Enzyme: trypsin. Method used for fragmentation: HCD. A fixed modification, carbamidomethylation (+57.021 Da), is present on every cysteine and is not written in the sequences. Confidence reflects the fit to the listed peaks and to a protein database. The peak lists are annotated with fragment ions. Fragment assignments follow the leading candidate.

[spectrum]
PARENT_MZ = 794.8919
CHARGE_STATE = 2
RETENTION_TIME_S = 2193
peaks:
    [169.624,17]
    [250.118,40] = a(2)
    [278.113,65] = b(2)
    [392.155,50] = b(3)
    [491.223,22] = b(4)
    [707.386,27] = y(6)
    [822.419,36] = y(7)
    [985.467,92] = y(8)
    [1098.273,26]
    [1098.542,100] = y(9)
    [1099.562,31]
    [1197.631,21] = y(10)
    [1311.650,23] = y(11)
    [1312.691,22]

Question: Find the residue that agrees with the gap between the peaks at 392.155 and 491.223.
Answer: The separation is 99.068, consistent with valine (V) at residue mass 99.068.

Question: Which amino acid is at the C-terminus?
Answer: That is arginine (R).

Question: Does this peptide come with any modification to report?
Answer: No, nothing to report.

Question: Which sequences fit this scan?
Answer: NYNVLYDNSFALR
How sure: 99%

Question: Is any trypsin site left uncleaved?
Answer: None present.

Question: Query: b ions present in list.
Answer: b2, b3 and b4.

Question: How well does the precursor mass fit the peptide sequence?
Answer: Error in ppm: +0.7 (calculated m/z 794.8914).

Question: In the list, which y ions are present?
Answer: y6, y7, y8, y9, y10 and y11.